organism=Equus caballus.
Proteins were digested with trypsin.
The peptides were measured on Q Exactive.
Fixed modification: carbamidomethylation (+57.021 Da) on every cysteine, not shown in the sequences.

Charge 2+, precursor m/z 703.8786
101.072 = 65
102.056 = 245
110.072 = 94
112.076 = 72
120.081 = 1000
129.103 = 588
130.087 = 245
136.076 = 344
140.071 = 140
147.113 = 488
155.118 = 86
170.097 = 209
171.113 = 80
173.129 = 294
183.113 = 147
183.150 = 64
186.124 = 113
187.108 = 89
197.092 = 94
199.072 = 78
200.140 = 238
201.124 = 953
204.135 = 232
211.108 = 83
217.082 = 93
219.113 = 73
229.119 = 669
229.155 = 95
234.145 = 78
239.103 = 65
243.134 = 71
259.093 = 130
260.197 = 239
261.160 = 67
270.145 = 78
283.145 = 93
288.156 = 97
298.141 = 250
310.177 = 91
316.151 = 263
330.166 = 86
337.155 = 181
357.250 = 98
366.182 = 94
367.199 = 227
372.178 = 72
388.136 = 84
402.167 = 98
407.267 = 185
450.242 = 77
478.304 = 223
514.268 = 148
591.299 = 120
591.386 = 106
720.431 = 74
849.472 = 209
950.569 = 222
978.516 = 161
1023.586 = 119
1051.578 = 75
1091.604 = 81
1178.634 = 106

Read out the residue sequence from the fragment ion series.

From precursor m/z 703.8786 and charge 2+, the neutral mass comes to 1405.743 Da.

y-ion series, C-terminus onward, starting at 19.018 (water plus a proton):
y1 147.113: +128.095 = K
y2 260.197: +113.084 = L/I
y3 407.267: +147.070 = F
y4 478.304: +71.037 = A
y5 591.386: +113.082 = L/I
y6 720.431: +129.045 = E
y7 849.472: +129.041 = E
y8 978.516: +129.044 = a mass that would fit E
y9 1091.604: +113.088 = L/I
y10 1178.634: +87.030 = S
Delta mass, final y ion to intact peptide (MH+): 228.12 = a mass that would fit D + L/I, or E + V

b series from the N-terminal end, starting value H+ (1.007):
b2 229.119: +228.112 = a mass that would fit D + L/I, or E + V, or M + P
b3 316.151: +87.032 = S

What the steps support is {228.112}SL{129.044}EELAFLK; they leave the rest open. Each L may be isoleucine.

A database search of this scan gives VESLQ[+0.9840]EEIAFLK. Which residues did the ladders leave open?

Gap 228.112 -> VE (228.111)
Gap 129.044 -> Q[+0.9840] (129.043)
Whole peptide: calculated 1405.734 Da, measured 1405.743.

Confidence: almost certain
Peak labels:
| m/z | ion |
|---|---|
| 102.06 | immonium E |
| 120.08 | immonium F |
| 129.10 | y1-18 |
| 130.09 | y1-17 |
| 147.11 | y1 |
| 199.07 | ES-18 internal |
| 201.12 | a2 |
| 211.11 | b2-18 |
| 217.08 | ES internal |
| 219.11 | AF internal |
| 229.12 | b2 |
| 243.13 | LQ[+0.9840] internal |
| 259.09 | Q[+0.9840]E internal |
| 260.20 | y2 |
| 261.16 | FL internal |
| 288.16 | a3 |
| 298.14 | b3-18 |
| 316.15 | b3 |
| 330.17 | ESL internal |
| 372.18 | LQ[+0.9840]E internal |
| 388.14 | Q[+0.9840]EE internal |
| 407.27 | y3 |
| 478.30 | y4 |
| 591.39 | y5 |
| 720.43 | y6 |
| 849.47 | y7 |
| 978.52 | y8 |
| 1091.60 | y9 |
| 1178.63 | y10 |